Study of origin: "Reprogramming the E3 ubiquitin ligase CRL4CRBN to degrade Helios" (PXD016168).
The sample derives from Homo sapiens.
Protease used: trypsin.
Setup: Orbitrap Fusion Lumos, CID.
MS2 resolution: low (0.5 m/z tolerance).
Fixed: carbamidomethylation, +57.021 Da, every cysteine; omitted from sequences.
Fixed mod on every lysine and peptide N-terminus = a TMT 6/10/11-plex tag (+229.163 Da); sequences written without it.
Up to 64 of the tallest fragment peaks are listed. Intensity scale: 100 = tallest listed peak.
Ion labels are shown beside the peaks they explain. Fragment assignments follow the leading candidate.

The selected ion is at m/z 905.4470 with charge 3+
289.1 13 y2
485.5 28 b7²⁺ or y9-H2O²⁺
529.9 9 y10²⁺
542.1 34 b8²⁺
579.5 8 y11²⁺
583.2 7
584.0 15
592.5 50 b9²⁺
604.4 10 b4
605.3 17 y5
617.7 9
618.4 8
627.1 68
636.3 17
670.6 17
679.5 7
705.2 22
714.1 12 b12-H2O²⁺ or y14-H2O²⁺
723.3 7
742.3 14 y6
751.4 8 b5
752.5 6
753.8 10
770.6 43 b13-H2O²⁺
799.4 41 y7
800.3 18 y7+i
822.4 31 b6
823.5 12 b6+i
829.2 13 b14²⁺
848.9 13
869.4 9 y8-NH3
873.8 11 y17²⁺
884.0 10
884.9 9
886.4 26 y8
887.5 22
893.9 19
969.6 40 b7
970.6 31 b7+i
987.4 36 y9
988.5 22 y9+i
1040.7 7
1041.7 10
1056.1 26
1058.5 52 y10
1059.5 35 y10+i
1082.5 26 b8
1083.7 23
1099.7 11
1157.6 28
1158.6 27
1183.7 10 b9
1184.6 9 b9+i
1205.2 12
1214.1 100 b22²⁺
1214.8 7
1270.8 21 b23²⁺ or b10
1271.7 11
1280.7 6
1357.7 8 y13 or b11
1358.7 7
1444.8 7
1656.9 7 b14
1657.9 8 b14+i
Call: ATSDFAFITSSSLVATSGHSNDNR (confidence 0.99)
Mass error: +1.7 ppm | Explained intensity: 64% | Protein: DmX-like protein 2 (DMXL2, Q8TDJ6)